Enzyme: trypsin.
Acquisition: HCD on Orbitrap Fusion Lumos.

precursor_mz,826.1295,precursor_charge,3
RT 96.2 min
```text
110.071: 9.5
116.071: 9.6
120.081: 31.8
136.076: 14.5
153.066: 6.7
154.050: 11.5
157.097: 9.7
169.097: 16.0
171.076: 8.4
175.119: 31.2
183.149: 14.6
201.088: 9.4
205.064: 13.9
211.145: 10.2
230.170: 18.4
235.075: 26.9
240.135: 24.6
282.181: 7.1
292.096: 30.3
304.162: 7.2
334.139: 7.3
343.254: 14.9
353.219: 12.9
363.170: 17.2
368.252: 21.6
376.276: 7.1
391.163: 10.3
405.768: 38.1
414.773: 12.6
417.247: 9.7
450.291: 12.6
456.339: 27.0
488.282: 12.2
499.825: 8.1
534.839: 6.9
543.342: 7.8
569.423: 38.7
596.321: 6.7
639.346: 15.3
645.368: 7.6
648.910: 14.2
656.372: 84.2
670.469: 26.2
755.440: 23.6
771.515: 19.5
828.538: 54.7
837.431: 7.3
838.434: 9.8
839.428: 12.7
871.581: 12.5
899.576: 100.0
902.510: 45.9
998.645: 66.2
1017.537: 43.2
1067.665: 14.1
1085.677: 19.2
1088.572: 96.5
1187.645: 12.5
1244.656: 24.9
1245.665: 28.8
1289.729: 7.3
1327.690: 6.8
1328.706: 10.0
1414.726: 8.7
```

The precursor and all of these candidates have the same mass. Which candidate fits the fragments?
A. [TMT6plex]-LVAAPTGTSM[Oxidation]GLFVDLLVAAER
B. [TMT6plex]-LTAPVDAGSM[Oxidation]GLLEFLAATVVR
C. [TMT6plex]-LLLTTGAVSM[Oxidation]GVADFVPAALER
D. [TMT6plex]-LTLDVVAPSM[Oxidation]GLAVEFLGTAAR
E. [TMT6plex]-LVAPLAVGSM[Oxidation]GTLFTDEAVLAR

Result: C, [TMT6plex]-LLLTTGAVSM[Oxidation]GVADFVPAALER. In terms of matched b and y ions, the counts are 3 for A, 3 for B, 21 for C, 2 for D and 2 for E.

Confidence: 99%
Fragment matches: 120.081 (Imm-F) | 157.097 (int(GV)) | 169.097 (int(PA)) | 175.119 (y1) | 205.064 (int(M[Oxidation]G)) | 230.170 (whole tag) | 235.075 (int(SM[Oxidation])) | 240.135 (int(PAA)) | 292.096 (int(SM[Oxidation]G)) | 304.162 (y2) | 334.139 (int(VSM[Oxidation])) | 343.254 (b1) | 353.219 (int(PAAL)) | 391.163 (int(VSM[Oxidation]G)) | 417.247 (y3) | 456.339 (b2) | 488.282 (y4) | 569.423 (b3) | 639.346 (y6-NH3) | 656.372 (y6) | 670.469 (b4) | 755.440 (y7) | 771.515 (b5) | 828.538 (b6) | 871.581 (a7) | 899.576 (b7) | 902.510 (y8) | 998.645 (b8) | 1017.537 (y9) | 1067.665 (b9-H2O) | 1085.677 (b9) | 1088.572 (y10) | 1187.645 (y11) | 1244.656 (y12) | 1245.665 (y12 M+1) | 1289.729 (b11) | 1327.690 (y13-CH4SO) | 1328.706 (y13-CH4SO M+1) | 1414.726 (y14-CH4SO)